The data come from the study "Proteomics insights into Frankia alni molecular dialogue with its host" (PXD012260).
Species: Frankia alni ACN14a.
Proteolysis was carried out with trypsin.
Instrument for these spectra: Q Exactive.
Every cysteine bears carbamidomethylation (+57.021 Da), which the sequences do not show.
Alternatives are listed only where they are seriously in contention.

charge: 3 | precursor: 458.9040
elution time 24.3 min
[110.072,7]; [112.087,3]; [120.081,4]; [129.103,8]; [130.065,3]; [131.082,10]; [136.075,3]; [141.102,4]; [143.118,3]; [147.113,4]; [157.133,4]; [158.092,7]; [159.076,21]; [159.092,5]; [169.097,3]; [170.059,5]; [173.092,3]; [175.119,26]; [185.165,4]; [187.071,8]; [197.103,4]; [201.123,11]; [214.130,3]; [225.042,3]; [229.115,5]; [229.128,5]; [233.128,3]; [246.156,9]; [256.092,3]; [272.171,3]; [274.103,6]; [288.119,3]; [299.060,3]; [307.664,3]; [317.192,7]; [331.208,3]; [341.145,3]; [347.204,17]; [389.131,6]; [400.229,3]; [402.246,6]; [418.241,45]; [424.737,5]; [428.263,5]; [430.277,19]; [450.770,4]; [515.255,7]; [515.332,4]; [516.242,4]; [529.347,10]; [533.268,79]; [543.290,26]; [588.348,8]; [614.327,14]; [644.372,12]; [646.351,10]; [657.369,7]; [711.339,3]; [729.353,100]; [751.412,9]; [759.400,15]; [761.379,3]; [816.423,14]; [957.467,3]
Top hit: GRLTDADIDATAR - 0.99
Elemental formula: C55H95N19O22 | Matched intensity: 64% | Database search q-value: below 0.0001 | Residues whose order the peaks leave open: G1-R2, L3-T4
Labelled peaks: imm R-NH3 112.087 | y1-NH3 158.092 | int DA-CO 159.076 | int AT 173.092 | y1 175.119 | int DA 187.071 | b2-NH3 197.103 | b2 214.130 | y2-NH3 229.128 | y2 246.156 | int TDA 288.119 | b6^2+ 307.664 | y3 347.204 | y4-H2O 400.229 | y4 418.241 | b4 428.263 | y5-H2O 515.255 | y5-NH3 516.242 | y5 533.268 | b5 543.290 | b6 614.327 | y6 646.351 | b7-H2O 711.339 | b7 729.353 | y7 761.379 | b9 957.467